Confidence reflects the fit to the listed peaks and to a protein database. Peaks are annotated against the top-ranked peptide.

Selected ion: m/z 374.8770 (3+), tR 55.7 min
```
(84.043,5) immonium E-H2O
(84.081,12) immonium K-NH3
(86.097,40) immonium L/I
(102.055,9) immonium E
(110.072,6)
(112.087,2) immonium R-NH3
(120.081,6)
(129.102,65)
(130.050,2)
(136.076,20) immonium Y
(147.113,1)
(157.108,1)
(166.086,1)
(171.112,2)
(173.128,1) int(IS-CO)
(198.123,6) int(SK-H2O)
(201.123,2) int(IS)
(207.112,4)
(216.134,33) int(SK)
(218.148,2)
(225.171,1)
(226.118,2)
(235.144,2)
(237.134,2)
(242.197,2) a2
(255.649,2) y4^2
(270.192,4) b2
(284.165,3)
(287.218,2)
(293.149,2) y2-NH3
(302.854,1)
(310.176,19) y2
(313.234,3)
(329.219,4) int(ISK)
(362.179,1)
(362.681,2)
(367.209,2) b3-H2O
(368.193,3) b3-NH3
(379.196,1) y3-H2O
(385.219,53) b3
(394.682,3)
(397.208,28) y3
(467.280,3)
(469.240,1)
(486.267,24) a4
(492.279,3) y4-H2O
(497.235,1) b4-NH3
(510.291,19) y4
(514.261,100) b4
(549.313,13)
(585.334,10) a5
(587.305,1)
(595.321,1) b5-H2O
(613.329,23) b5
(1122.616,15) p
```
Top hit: RLDEVISKY, probability 0.99
PTMs: none; Monoisotopic mass: 1121.6081 Da; Explained intensity: 77%; Cleavages seen: 6 of 8; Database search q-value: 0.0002; Source protein: Death domain-associated protein 6 (DAXX, Q9UER7); Taxon: Homo sapiens; Precursor neutral mass: 1121.609 Da; Order taken from the database: R1-L2, K8-Y9

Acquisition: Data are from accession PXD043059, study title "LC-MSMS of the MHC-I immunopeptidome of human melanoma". Sample organism: Homo sapiens. Experimental condition: extract: MHC class I immunoprecipitated peptides. Protease digestion: not performed. Note that the instrument was orbitrap.